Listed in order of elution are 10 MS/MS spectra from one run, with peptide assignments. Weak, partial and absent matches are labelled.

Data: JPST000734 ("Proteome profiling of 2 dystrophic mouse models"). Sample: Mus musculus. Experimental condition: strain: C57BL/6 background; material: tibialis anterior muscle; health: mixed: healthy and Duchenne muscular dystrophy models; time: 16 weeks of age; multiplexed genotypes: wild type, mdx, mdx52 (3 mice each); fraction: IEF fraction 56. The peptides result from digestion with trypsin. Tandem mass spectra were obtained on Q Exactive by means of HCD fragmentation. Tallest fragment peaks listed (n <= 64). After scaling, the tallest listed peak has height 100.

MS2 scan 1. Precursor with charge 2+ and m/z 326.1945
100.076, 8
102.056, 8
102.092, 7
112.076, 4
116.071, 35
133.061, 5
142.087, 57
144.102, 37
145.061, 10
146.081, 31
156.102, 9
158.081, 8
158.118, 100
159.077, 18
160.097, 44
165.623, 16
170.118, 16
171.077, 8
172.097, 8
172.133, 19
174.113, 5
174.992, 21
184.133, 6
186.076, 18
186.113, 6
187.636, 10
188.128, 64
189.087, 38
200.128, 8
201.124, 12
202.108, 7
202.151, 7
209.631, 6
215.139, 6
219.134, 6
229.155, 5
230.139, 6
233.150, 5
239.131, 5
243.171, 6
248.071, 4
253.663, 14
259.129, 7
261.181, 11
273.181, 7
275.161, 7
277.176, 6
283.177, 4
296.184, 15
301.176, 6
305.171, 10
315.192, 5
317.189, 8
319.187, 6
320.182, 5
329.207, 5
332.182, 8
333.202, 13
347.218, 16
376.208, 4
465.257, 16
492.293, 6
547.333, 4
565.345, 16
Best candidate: no peptide assigned
Precursor neutral mass: 650.374 Da

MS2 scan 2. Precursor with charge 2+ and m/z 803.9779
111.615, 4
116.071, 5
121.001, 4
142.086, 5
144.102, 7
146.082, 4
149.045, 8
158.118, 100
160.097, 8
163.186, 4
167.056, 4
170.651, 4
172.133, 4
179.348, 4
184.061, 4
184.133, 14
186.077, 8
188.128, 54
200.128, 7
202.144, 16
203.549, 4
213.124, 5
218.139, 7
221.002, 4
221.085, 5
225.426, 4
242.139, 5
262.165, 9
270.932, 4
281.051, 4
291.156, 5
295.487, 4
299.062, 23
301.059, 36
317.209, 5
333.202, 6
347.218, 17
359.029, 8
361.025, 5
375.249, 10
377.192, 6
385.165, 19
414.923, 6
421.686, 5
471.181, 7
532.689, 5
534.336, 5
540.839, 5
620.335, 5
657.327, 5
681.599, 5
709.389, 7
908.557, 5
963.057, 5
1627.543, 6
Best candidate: not identified
Precursor neutral mass: 1605.941 Da

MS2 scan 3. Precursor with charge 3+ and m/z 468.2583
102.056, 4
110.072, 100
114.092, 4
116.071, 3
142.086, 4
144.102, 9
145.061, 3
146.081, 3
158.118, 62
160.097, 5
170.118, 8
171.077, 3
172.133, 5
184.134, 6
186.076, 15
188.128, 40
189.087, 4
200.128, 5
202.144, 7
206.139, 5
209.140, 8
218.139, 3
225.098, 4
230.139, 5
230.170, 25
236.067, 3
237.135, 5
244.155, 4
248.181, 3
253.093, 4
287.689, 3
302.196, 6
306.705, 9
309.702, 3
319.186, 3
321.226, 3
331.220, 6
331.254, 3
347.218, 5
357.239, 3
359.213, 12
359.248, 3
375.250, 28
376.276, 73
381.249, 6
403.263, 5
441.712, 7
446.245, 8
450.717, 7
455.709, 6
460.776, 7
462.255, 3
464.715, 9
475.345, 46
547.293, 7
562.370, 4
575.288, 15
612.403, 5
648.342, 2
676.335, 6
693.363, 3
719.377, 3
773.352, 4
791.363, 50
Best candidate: [+229.1629]-ESETDHVK[+229.1629] [99%]
Modified residues: a TMT 6/10/11-plex tag on the N-terminus and a TMT 6/10/11-plex tag on K8
Precursor error: +1.8 ppm
Cleavages seen: 7 of 7
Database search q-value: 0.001
Precursor neutral mass: 1401.753 Da
Peak labels:
102.056, 4 immonium E
110.072, 100 immonium H
114.092, 4 n/a
116.071, 3 n/a
142.086, 4 n/a
144.102, 9 n/a
145.061, 3 n/a
146.081, 3 n/a
158.118, 62 n/a
160.097, 5 n/a
170.118, 8 n/a
171.077, 3 n/a
172.133, 5 n/a
184.134, 6 n/a
186.076, 15 n/a
188.128, 40 n/a
189.087, 4 n/a
200.128, 5 n/a
202.144, 7 n/a
206.139, 5 n/a
209.140, 8 internal-HV-CO
218.139, 3 n/a
225.098, 4 internal-DH-CO
230.139, 5 n/a
230.170, 25 whole tag
236.067, 3 n/a
237.135, 5 internal-HV
244.155, 4 n/a
248.181, 3 n/a
253.093, 4 internal-DH
287.689, 3 n/a
302.196, 6 n/a
306.705, 9 y3^2
309.702, 3 n/a
319.186, 3 n/a
321.226, 3 n/a
331.220, 6 a1
331.254, 3 n/a
347.218, 5 n/a
357.239, 3 n/a
359.213, 12 b1
359.248, 3 y1-NH3
375.250, 28 n/a
376.276, 73 y1
381.249, 6 n/a
403.263, 5 n/a
441.712, 7 n/a
446.245, 8 b2
450.717, 7 n/a
455.709, 6 b6-H2O^2
460.776, 7 n/a
462.255, 3 p-H2O^3
464.715, 9 b6^2
475.345, 46 y2
547.293, 7 a3
562.370, 4 n/a
575.288, 15 b3
612.403, 5 y3
648.342, 2 a4
676.335, 6 b4
693.363, 3 n/a
719.377, 3 n/a
773.352, 4 b5-H2O
791.363, 50 b5

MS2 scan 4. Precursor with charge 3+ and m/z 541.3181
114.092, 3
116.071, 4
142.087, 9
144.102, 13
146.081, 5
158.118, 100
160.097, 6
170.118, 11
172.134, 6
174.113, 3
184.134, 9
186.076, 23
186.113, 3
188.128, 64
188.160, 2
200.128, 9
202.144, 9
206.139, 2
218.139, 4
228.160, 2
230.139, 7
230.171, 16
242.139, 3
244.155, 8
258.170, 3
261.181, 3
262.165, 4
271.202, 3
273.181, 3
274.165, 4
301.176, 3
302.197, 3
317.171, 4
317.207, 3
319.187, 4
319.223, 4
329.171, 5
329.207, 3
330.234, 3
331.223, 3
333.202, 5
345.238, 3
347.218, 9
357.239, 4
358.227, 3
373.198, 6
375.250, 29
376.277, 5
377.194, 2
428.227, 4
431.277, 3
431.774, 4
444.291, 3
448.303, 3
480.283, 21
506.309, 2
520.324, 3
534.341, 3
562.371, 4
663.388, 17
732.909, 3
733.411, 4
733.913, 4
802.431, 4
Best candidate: [+229.1629]-QEK[+229.1629]DGTEK[+229.1629] [85%]
Modified residues: a TMT 6/10/11-plex tag on the N-terminus, a TMT 6/10/11-plex tag on K3 and a TMT 6/10/11-plex tag on K8
Precursor error: +2.1 ppm
Cleavages seen: 3 of 7
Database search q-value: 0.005
Precursor neutral mass: 1620.932 Da
Peak labels:
114.092, 3 n/a
116.071, 4 n/a
142.087, 9 n/a
144.102, 13 n/a
146.081, 5 n/a
158.118, 100 n/a
160.097, 6 n/a
170.118, 11 n/a
172.134, 6 n/a
174.113, 3 n/a
184.134, 9 n/a
186.076, 23 n/a
186.113, 3 n/a
188.128, 64 n/a
188.160, 2 n/a
200.128, 9 n/a
202.144, 9 n/a
206.139, 2 n/a
218.139, 4 n/a
228.160, 2 n/a
230.139, 7 n/a
230.171, 16 whole tag
242.139, 3 n/a
244.155, 8 y2-H2O^2
258.170, 3 n/a
261.181, 3 n/a
262.165, 4 n/a
271.202, 3 n/a
273.181, 3 n/a
274.165, 4 n/a
301.176, 3 n/a
302.197, 3 n/a
317.171, 4 n/a
317.207, 3 n/a
319.187, 4 n/a
319.223, 4 n/a
329.171, 5 n/a
329.207, 3 n/a
330.234, 3 a1
331.223, 3 n/a
333.202, 5 n/a
345.238, 3 n/a
347.218, 9 n/a
357.239, 4 n/a
358.227, 3 b1
373.198, 6 n/a
375.250, 29 n/a
376.277, 5 y1
377.194, 2 n/a
428.227, 4 n/a
431.277, 3 n/a
431.774, 4 n/a
444.291, 3 n/a
448.303, 3 n/a
480.283, 21 b4^2
506.309, 2 n/a
520.324, 3 n/a
534.341, 3 n/a
562.371, 4 n/a
663.388, 17 y4
732.909, 3 n/a
733.411, 4 n/a
733.913, 4 n/a
802.431, 4 n/a

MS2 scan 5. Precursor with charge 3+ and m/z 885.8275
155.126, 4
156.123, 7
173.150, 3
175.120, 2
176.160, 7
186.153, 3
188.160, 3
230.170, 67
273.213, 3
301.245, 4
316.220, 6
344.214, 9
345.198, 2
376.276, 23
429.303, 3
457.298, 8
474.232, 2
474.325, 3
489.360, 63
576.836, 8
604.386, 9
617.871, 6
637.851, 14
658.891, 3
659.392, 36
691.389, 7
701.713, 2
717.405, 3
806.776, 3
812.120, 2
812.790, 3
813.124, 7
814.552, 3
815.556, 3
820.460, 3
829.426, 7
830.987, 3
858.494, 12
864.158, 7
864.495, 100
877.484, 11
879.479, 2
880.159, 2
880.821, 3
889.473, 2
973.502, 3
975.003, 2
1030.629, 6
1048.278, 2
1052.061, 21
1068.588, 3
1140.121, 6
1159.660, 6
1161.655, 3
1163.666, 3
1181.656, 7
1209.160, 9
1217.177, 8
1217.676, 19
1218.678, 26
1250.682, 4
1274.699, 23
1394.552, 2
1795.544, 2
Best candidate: [+229.1629]-NLK[+229.1629]SEEDM[+15.9949]K[+229.1629]GSEDLK[+229.1629] [99%]
Modified residues: a TMT 6/10/11-plex tag on the N-terminus, a TMT 6/10/11-plex tag on K3, oxidation on M8, a TMT 6/10/11-plex tag on K9 and a TMT 6/10/11-plex tag on K15
Precursor error: -0.1 ppm
Cleavages seen: 12 of 14
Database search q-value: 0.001
Precursor neutral mass: 2654.461 Da
Peak labels:
155.126, 4 n/a
156.123, 7 n/a
173.150, 3 n/a
175.120, 2 n/a
176.160, 7 n/a
186.153, 3 n/a
188.160, 3 n/a
230.170, 67 whole tag
273.213, 3 n/a
301.245, 4 n/a
316.220, 6 a1
344.214, 9 b1
345.198, 2 n/a
376.276, 23 y1
429.303, 3 a2
457.298, 8 b2
474.232, 2 n/a
474.325, 3 n/a
489.360, 63 y2
576.836, 8 n/a
604.386, 9 y3
617.871, 6 y7^2
637.851, 14 b7^2
658.891, 3 n/a
659.392, 36 y8-CH4SO^2
691.389, 7 y8^2
701.713, 2 n/a
717.405, 3 n/a
806.776, 3 n/a
812.120, 2 n/a
812.790, 3 n/a
813.124, 7 n/a
814.552, 3 b3
815.556, 3 n/a
820.460, 3 y5
829.426, 7 n/a
830.987, 3 n/a
858.494, 12 n/a
864.158, 7 n/a
864.495, 100 p-CH4SO^3
877.484, 11 y6
879.479, 2 n/a
880.159, 2 p-NH3^3
880.821, 3 n/a
889.473, 2 n/a
973.502, 3 n/a
975.003, 2 n/a
1030.629, 6 b5
1048.278, 2 n/a
1052.061, 21 n/a
1068.588, 3 n/a
1140.121, 6 n/a
1159.660, 6 b6
1161.655, 3 n/a
1163.666, 3 n/a
1181.656, 7 n/a
1209.160, 9 n/a
1217.177, 8 n/a
1217.676, 19 n/a
1218.678, 26 n/a
1250.682, 4 n/a
1274.699, 23 b7
1394.552, 2 n/a
1795.544, 2 n/a

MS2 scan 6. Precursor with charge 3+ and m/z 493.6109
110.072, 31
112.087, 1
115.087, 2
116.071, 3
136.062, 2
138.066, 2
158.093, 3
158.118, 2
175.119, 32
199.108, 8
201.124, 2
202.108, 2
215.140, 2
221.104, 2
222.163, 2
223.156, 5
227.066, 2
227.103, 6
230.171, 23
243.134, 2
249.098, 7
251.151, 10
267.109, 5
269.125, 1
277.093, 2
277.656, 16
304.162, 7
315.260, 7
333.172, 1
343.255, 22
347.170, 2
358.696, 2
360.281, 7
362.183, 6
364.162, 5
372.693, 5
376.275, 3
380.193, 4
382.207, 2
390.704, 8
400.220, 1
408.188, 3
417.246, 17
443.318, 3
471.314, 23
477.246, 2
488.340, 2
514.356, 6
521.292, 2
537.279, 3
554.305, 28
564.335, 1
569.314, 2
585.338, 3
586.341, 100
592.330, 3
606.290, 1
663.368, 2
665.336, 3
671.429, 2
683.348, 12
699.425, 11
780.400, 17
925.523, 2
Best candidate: [+229.1629]-LQDLPEHLER [99%]
Modified residues: a TMT 6/10/11-plex tag on the N-terminus
Precursor error: +1.1 ppm
Cleavages seen: 9 of 9
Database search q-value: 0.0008
Precursor neutral mass: 1477.811 Da
Peak labels:
110.072, 31 immonium H
112.087, 1 immonium R-NH3
115.087, 2 n/a
116.071, 3 n/a
136.062, 2 n/a
138.066, 2 n/a
158.093, 3 y1-NH3
158.118, 2 n/a
175.119, 32 y1
199.108, 8 internal-PE-CO
201.124, 2 n/a
202.108, 2 n/a
215.140, 2 internal-LE-CO
221.104, 2 n/a
222.163, 2 n/a
223.156, 5 internal-HL-CO
227.066, 2 n/a
227.103, 6 internal-PE
230.171, 23 whole tag
243.134, 2 internal-LE
249.098, 7 internal-EH-H2O
251.151, 10 internal-HL
267.109, 5 internal-EH
269.125, 1 n/a
277.093, 2 n/a
277.656, 16 y4^2
304.162, 7 y2
315.260, 7 a1
333.172, 1 y5-H2O^2
343.255, 22 b1
347.170, 2 n/a
358.696, 2 n/a
360.281, 7 n/a
362.183, 6 internal-EHL-H2O
364.162, 5 internal-PEH
372.693, 5 n/a
376.275, 3 n/a
380.193, 4 internal-EHL
382.207, 2 n/a
390.704, 8 y6^2
400.220, 1 y3-NH3
408.188, 3 n/a
417.246, 17 y3
443.318, 3 a2
471.314, 23 b2
477.246, 2 internal-LPEH
488.340, 2 n/a
514.356, 6 n/a
521.292, 2 n/a
537.279, 3 y4-NH3
554.305, 28 y4
564.335, 1 n/a
569.314, 2 b3-NH3
585.338, 3 n/a
586.341, 100 b3
592.330, 3 n/a
606.290, 1 internal-PEHLE
663.368, 2 n/a
665.336, 3 y5-H2O
671.429, 2 a4
683.348, 12 y5
699.425, 11 b4
780.400, 17 y6
925.523, 2 b6

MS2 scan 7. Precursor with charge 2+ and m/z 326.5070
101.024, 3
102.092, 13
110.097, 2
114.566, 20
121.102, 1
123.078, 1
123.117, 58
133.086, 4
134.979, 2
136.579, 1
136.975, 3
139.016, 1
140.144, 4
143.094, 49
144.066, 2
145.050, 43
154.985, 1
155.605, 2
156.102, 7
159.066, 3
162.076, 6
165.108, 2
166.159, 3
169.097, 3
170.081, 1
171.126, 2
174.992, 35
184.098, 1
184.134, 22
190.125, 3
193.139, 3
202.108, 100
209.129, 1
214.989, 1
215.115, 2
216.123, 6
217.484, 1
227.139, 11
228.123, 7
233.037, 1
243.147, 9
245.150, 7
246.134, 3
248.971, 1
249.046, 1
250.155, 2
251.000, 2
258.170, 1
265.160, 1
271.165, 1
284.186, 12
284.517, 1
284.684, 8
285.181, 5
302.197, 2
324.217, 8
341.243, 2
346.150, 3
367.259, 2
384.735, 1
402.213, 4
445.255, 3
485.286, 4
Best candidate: none found
Precursor neutral mass: 650.999 Da

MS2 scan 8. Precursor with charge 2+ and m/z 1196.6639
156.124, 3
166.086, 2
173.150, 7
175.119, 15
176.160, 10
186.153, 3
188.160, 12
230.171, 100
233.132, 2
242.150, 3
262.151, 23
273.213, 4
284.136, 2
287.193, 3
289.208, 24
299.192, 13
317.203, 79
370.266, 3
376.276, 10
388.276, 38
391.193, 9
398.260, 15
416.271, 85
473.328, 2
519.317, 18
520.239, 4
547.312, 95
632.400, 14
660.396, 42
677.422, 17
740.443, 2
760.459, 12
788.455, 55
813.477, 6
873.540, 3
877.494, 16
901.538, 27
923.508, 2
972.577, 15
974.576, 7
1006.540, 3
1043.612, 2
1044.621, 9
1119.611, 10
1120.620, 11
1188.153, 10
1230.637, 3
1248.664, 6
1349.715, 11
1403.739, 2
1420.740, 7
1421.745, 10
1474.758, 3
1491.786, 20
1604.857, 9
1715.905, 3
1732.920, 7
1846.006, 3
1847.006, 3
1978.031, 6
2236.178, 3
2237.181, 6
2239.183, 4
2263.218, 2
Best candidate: [+229.1629]-SVMLQIAATELEK[+229.1629]EESR [99%]
Modified residues: a TMT 6/10/11-plex tag on the N-terminus and a TMT 6/10/11-plex tag on K13
Precursor error: +2.0 ppm
Cleavages seen: 15 of 16
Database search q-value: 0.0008
Precursor neutral mass: 2391.313 Da
Peak labels:
156.124, 3 n/a
166.086, 2 n/a
173.150, 7 n/a
175.119, 15 y1
176.160, 10 n/a
186.153, 3 n/a
188.160, 12 n/a
230.171, 100 whole tag
233.132, 2 n/a
242.150, 3 internal-LQ
262.151, 23 y2
273.213, 4 n/a
284.136, 2 n/a
287.193, 3 n/a
289.208, 24 a1
299.192, 13 n/a
317.203, 79 b1
370.266, 3 n/a
376.276, 10 n/a
388.276, 38 a2
391.193, 9 y3
398.260, 15 b2-H2O
416.271, 85 b2
473.328, 2 n/a
519.317, 18 a3
520.239, 4 y4
547.312, 95 b3
632.400, 14 a4
660.396, 42 b4
677.422, 17 n/a
740.443, 2 n/a
760.459, 12 a5
788.455, 55 b5
813.477, 6 n/a
873.540, 3 a6
877.494, 16 y5
901.538, 27 b6
923.508, 2 y14^2
972.577, 15 b7
974.576, 7 n/a
1006.540, 3 y6
1043.612, 2 b8
1044.621, 9 n/a
1119.611, 10 n/a
1120.620, 11 n/a
1188.153, 10 p-NH3^2
1230.637, 3 n/a
1248.664, 6 y8
1349.715, 11 y9
1403.739, 2 n/a
1420.740, 7 y10
1421.745, 10 y10 isotope
1474.758, 3 y11-NH3
1491.786, 20 y11
1604.857, 9 y12
1715.905, 3 y13-NH3
1732.920, 7 y13
1846.006, 3 y14
1847.006, 3 y14 isotope
1978.031, 6 n/a
2236.178, 3 n/a
2237.181, 6 n/a
2239.183, 4 n/a
2263.218, 2 n/a

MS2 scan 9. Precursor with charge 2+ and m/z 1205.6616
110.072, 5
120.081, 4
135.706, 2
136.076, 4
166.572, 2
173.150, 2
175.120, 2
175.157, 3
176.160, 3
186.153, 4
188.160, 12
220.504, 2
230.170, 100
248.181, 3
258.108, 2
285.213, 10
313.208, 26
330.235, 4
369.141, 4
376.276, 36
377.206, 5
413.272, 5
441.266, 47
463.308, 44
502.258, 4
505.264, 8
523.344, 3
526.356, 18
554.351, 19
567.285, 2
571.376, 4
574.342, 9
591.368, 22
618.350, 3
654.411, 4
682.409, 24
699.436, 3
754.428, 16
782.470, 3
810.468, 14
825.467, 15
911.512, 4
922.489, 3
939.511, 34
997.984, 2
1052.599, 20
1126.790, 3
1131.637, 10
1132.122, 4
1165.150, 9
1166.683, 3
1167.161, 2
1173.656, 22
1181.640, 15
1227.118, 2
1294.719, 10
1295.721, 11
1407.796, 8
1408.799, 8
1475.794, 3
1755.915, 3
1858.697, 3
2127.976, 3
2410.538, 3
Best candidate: [+229.1629]-M[+15.9949]QLQQELELLNAYQSK[+229.1629] [98%]
Modified residues: a TMT 6/10/11-plex tag on the N-terminus, oxidation on M1 and a TMT 6/10/11-plex tag on K16
Precursor error: +4.4 ppm
Cleavages seen: 12 of 15
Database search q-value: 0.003
Precursor neutral mass: 2409.309 Da
Peak labels:
110.072, 5 n/a
120.081, 4 n/a
135.706, 2 n/a
136.076, 4 immonium Y
166.572, 2 n/a
173.150, 2 n/a
175.120, 2 n/a
175.157, 3 n/a
176.160, 3 n/a
186.153, 4 n/a
188.160, 12 n/a
220.504, 2 n/a
230.170, 100 whole tag
248.181, 3 n/a
258.108, 2 n/a
285.213, 10 n/a
313.208, 26 n/a
330.235, 4 n/a
369.141, 4 n/a
376.276, 36 y1
377.206, 5 b1
413.272, 5 n/a
441.266, 47 b2-CH4SO
463.308, 44 y2
502.258, 4 n/a
505.264, 8 b2
523.344, 3 n/a
526.356, 18 n/a
554.351, 19 b3-CH4SO
567.285, 2 n/a
571.376, 4 n/a
574.342, 9 y3-NH3
591.368, 22 y3
618.350, 3 b3
654.411, 4 n/a
682.409, 24 b4-CH4SO
699.436, 3 n/a
754.428, 16 y4
782.470, 3 n/a
810.468, 14 b5-CH4SO
825.467, 15 y5
911.512, 4 n/a
922.489, 3 y6-NH3
939.511, 34 y6
997.984, 2 n/a
1052.599, 20 y7
1126.790, 3 n/a
1131.637, 10 n/a
1132.122, 4 n/a
1165.150, 9 n/a
1166.683, 3 n/a
1167.161, 2 n/a
1173.656, 22 p-CH4SO^2
1181.640, 15 b8-CH4SO
1227.118, 2 n/a
1294.719, 10 y9
1295.721, 11 y9 isotope
1407.796, 8 y10
1408.799, 8 y10 isotope
1475.794, 3 n/a
1755.915, 3 n/a
1858.697, 3 n/a
2127.976, 3 n/a
2410.538, 3 n/a

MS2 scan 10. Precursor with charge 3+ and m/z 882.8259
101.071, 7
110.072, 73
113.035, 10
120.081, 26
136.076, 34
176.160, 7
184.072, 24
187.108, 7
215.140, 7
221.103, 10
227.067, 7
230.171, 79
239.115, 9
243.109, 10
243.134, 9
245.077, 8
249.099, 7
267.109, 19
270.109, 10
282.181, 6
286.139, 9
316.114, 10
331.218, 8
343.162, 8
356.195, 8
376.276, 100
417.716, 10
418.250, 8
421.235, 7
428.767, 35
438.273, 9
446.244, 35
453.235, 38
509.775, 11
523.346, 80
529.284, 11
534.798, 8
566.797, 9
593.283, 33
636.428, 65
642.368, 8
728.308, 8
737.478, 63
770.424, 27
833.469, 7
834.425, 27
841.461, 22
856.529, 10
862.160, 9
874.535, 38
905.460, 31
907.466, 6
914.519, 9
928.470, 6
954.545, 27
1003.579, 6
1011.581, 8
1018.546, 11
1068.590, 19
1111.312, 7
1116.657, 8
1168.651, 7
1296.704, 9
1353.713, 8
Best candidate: [+229.1629]-TDM[+15.9949]IQALGGVEGILEHTLFK[+229.1629] [99%]
Modified residues: a TMT 6/10/11-plex tag on the N-terminus, oxidation on M3 and a TMT 6/10/11-plex tag on K20
Precursor error: +2.1 ppm
Cleavages seen: 13 of 19
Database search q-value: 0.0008
Precursor neutral mass: 2645.456 Da
Peak labels:
101.071, 7 immonium Q
110.072, 73 immonium H
113.035, 10 n/a
120.081, 26 immonium F
136.076, 34 n/a
176.160, 7 n/a
184.072, 24 n/a
187.108, 7 n/a
215.140, 7 internal-TL
221.103, 10 internal-HT-H2O
227.067, 7 n/a
230.171, 79 whole tag
239.115, 9 internal-HT
243.109, 10 n/a
243.134, 9 internal-LE
245.077, 8 n/a
249.099, 7 internal-EH-H2O
267.109, 19 internal-EH
270.109, 10 n/a
282.181, 6 n/a
286.139, 9 internal-GVE
316.114, 10 n/a
331.218, 8 b1
343.162, 8 internal-GGVE
356.195, 8 n/a
376.276, 100 y1
417.716, 10 n/a
418.250, 8 a2
421.235, 7 n/a
428.767, 35 y5-H2O^2
438.273, 9 n/a
446.244, 35 b2
453.235, 38 n/a
509.775, 11 n/a
523.346, 80 y2
529.284, 11 b3-CH4SO
534.798, 8 n/a
566.797, 9 n/a
593.283, 33 b3
636.428, 65 y3
642.368, 8 b4-CH4SO
728.308, 8 n/a
737.478, 63 y4
770.424, 27 b5-CH4SO
833.469, 7 n/a
834.425, 27 b5
841.461, 22 b6-CH4SO
856.529, 10 y5-H2O
862.160, 9 n/a
874.535, 38 y5
905.460, 31 b6
907.466, 6 n/a
914.519, 9 n/a
928.470, 6 n/a
954.545, 27 b7-CH4SO
1003.579, 6 y6
1011.581, 8 n/a
1018.546, 11 b7
1068.590, 19 b9-CH4SO
1111.312, 7 n/a
1116.657, 8 y7
1168.651, 7 n/a
1296.704, 9 b11-CH4SO
1353.713, 8 n/a